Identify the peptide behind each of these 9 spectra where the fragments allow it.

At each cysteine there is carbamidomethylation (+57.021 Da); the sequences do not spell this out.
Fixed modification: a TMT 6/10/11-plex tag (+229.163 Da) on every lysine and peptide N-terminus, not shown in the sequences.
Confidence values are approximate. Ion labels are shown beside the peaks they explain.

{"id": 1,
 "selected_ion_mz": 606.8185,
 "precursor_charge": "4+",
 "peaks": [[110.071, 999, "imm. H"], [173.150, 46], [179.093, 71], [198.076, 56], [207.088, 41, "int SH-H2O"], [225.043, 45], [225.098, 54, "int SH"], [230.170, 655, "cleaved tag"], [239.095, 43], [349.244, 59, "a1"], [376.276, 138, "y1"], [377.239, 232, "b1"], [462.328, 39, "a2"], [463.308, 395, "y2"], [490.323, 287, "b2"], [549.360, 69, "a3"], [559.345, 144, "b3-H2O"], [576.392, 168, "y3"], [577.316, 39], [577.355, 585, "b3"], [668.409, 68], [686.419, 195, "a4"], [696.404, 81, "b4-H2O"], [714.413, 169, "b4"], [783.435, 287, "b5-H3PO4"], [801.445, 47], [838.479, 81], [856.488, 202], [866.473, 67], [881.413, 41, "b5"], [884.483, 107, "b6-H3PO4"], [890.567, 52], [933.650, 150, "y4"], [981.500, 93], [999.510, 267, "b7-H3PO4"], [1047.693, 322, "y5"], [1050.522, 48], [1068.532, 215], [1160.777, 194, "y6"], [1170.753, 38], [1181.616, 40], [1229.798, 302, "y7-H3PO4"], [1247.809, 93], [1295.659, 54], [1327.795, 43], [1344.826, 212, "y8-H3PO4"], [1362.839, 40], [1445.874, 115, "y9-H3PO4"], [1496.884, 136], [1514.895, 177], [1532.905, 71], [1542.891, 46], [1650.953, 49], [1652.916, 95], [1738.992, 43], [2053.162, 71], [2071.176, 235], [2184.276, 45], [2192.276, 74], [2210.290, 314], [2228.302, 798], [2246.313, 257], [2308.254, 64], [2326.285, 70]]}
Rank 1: FLSHS[Phospho]TDS[Phospho]LNKISK
Assignment confidence: leaning, 75%
Could also be: FLSHST[Phospho]DS[Phospho]LNKISK, doubtful, 20%
The fragments leave the site open.

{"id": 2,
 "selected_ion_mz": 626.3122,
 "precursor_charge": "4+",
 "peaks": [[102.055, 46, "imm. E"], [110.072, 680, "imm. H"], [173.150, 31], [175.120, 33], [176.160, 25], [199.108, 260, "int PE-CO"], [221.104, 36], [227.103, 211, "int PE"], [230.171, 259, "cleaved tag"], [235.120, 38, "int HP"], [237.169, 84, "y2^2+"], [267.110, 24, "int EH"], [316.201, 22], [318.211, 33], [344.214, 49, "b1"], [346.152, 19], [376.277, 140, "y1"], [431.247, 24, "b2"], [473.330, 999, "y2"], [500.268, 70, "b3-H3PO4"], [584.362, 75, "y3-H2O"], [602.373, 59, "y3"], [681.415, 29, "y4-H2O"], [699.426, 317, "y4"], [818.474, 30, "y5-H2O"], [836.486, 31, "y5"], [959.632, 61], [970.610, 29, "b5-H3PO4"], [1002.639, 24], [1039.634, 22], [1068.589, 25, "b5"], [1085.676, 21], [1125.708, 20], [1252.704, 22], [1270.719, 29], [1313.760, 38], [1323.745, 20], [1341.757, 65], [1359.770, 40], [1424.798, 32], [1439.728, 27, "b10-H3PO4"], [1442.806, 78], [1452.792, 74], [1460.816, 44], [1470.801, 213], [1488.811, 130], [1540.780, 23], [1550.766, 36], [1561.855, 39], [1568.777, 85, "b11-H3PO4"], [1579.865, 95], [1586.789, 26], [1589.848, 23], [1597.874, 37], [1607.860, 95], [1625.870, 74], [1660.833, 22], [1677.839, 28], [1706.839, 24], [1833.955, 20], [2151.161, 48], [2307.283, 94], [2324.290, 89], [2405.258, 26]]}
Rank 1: NSS[Phospho]IKS[Phospho]SSGAEHPEPK
Assignment confidence: doubtful, 35%
Could also be: NSS[Phospho]IKSS[Phospho]SGAEHPEPK, doubtful, 30%; NSS[Phospho]IKSSS[Phospho]GAEHPEPK, doubtful, 30%
The fragments leave the site open.

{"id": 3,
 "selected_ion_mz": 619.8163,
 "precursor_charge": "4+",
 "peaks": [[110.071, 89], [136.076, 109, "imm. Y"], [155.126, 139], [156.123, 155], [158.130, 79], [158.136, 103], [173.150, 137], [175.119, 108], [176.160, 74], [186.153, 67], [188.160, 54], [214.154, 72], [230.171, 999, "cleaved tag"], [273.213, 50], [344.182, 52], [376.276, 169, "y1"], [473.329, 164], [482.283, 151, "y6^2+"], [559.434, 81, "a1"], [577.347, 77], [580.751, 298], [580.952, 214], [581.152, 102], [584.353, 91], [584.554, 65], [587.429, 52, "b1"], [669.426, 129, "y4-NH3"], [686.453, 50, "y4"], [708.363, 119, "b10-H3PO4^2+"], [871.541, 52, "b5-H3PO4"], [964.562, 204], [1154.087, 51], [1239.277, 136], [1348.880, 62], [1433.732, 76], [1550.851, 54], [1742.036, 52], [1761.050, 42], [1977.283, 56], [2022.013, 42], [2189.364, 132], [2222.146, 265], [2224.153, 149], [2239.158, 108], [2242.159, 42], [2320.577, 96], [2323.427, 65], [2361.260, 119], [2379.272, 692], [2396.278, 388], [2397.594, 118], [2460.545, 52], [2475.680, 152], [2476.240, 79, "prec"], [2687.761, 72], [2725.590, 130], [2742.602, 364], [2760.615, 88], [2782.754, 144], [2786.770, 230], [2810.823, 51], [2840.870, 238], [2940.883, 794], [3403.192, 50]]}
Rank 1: KASGS[Phospho]ENEGDYNPGRK
Assignment confidence: tentative, 45%
Could also be: KAS[Phospho]GSENEGDYNPGRK, tentative, 45%
The fragments leave the site open.

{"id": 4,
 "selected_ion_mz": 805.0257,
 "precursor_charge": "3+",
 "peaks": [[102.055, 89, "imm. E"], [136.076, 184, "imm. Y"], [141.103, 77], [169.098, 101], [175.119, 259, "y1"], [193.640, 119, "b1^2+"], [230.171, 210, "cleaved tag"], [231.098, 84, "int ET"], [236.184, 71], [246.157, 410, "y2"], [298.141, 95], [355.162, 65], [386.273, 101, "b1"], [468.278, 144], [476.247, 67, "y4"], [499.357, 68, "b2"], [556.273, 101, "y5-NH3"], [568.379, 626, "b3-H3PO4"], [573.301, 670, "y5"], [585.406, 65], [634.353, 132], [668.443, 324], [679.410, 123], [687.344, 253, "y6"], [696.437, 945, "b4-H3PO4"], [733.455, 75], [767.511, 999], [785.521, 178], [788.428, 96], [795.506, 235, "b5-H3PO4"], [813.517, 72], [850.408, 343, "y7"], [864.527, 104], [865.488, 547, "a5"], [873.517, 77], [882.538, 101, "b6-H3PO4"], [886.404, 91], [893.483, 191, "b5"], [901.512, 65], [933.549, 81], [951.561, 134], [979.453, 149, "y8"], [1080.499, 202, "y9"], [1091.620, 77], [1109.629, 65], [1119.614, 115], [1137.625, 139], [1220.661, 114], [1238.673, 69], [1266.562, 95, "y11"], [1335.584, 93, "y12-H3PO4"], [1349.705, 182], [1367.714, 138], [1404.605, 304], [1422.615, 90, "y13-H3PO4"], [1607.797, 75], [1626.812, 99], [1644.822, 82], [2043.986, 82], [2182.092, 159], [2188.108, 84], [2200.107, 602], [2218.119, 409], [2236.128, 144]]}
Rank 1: RIS[Phospho]QVSS[Phospho]GETEYNPTEAR
Assignment confidence: fairly confident, 95%
Matched intensity: 51%

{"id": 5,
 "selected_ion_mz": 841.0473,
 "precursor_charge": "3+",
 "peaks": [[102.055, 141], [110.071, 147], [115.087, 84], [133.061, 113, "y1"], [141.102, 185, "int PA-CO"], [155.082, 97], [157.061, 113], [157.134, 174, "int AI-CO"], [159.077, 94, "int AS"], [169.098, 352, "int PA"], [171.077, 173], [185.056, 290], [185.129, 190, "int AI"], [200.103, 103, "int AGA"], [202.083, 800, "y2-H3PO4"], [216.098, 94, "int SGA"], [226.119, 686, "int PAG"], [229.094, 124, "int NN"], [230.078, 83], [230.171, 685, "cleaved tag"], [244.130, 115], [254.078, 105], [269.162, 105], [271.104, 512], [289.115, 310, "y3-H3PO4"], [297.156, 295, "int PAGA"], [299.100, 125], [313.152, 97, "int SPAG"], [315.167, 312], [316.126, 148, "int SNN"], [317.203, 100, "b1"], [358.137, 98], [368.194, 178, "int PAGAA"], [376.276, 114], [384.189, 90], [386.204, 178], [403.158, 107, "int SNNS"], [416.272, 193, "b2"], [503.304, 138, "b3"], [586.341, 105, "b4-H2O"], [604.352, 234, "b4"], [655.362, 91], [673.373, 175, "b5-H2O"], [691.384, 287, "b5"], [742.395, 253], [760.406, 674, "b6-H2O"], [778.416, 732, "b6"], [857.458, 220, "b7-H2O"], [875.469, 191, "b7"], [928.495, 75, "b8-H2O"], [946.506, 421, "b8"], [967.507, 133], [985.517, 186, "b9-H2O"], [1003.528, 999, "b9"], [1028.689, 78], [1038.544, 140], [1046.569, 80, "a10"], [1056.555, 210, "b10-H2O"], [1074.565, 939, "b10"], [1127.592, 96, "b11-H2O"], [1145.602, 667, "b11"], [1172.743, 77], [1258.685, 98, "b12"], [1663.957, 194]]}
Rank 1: SVSTSSPAGAAIASTSGASNNSSS[Phospho]N
Assignment confidence: fairly confident, 90%
Matched intensity: 75%

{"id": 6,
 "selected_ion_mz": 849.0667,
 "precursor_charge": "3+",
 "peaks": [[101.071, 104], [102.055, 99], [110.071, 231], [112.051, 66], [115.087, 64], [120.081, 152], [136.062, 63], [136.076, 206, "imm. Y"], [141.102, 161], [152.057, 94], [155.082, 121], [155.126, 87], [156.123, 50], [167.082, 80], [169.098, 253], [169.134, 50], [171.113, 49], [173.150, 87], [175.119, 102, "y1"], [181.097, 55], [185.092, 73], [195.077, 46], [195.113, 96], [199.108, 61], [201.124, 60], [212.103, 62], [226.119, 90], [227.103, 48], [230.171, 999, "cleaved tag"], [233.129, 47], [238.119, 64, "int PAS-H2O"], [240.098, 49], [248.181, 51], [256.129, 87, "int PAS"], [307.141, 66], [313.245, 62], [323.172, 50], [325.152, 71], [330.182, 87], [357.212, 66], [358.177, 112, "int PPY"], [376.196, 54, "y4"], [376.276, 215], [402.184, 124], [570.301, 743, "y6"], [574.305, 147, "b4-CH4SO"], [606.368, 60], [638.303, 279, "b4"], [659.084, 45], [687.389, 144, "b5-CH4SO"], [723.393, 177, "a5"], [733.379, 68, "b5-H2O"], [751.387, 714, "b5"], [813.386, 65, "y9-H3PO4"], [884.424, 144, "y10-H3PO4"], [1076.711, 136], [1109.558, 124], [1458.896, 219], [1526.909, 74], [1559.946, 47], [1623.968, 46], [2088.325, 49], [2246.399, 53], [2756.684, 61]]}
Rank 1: SM[Oxidation]SSIPPYPASSLASSS[Phospho]PPGSGR
Assignment confidence: tentative, 60%
Could also be: SM[Oxidation]SSIPPYPASSLAS[Phospho]SSPPGSGR, doubtful, 15%; SM[Oxidation]SSIPPYPASSLASS[Phospho]SPPGSGR, doubtful, 15%
The fragments leave the site open.

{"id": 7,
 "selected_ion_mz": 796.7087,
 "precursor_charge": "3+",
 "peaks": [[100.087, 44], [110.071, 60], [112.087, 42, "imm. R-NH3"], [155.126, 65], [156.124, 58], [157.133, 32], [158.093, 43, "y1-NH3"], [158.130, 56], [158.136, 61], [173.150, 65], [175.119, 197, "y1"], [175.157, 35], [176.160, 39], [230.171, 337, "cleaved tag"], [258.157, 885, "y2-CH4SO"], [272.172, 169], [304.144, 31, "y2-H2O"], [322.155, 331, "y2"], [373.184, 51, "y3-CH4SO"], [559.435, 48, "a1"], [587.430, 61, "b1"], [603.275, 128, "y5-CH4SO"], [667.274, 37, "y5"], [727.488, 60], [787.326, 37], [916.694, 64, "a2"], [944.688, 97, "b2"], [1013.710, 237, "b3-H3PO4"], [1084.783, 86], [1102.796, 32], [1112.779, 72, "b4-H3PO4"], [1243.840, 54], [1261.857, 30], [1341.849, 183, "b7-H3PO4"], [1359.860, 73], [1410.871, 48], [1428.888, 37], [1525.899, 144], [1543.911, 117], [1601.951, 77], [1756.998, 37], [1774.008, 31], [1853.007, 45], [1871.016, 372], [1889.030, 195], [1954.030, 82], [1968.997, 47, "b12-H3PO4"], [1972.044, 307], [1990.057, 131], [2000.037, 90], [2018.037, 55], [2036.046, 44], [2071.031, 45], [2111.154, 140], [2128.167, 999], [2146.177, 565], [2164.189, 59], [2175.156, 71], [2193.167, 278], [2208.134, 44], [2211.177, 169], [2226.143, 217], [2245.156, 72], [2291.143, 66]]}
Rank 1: KKS[Phospho]VGGDS[Phospho]DTEDM[Oxidation]R
Assignment confidence: leaning, 80%
Could also be: KKS[Phospho]VGGDSDT[Phospho]EDM[Oxidation]R, doubtful, 10%; KKSVGGDS[Phospho]DT[Phospho]EDM[Oxidation]R, doubtful, 5%
The fragments leave the site open.

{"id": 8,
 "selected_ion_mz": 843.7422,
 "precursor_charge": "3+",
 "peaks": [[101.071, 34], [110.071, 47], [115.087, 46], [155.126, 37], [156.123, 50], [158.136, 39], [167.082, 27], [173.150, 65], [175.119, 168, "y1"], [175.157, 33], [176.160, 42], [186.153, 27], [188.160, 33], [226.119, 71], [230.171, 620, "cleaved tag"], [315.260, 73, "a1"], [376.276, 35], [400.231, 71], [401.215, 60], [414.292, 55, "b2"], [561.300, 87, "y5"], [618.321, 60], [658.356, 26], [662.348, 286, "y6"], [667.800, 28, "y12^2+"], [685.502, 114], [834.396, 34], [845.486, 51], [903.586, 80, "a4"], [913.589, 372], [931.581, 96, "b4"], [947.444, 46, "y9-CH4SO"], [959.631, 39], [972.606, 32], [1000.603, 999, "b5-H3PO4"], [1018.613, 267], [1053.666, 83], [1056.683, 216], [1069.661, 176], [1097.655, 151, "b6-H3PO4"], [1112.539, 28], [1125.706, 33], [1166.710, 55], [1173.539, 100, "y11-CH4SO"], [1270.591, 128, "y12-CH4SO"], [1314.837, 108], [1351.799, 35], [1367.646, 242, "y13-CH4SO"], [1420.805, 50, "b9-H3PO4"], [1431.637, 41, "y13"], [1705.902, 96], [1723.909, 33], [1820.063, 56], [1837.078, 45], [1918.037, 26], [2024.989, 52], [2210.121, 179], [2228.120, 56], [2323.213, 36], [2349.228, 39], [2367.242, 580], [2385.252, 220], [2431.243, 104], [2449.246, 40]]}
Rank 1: IACKS[Phospho]PPPESM[Oxidation]DTPTSTR
Assignment confidence: fairly confident, 85%
Could also be: IACKSPPPES[Phospho]M[Oxidation]DTPTSTR, doubtful, 5%
The fragments leave the site open.
Matched intensity: 45%

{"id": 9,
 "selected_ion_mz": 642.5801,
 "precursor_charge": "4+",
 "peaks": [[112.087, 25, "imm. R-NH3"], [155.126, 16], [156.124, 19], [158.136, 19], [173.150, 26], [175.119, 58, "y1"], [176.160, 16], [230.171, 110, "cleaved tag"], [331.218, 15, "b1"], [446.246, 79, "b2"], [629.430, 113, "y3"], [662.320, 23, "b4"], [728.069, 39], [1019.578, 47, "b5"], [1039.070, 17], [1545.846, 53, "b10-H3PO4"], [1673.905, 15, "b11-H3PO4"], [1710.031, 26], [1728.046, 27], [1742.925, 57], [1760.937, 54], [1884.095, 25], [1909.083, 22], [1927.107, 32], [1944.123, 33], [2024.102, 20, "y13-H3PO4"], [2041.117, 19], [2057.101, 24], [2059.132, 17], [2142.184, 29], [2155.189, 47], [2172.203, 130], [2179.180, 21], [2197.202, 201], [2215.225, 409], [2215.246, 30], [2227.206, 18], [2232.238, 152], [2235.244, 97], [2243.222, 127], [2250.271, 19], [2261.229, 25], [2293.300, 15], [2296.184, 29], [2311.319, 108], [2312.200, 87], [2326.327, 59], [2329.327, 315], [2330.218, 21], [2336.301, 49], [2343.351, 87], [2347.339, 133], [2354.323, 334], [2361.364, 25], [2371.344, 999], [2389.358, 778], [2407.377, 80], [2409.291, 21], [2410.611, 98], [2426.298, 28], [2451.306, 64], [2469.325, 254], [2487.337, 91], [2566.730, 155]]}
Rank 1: TDSEKPFRGS[Phospho]QS[Phospho]PKR
Assignment confidence: fairly confident, 90%
Matched intensity: 9%

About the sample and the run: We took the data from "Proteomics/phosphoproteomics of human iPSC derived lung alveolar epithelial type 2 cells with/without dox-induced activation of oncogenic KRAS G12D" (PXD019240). The material is from Homo sapiens. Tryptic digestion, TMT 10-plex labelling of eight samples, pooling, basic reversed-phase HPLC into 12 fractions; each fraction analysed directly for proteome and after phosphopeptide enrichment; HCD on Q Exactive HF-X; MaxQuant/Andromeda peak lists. Enzyme: trypsin. Mass spectrometer: Q Exactive HF-X. Fragment peaks have been charge-reduced to 1+ wherever their charge could be determined.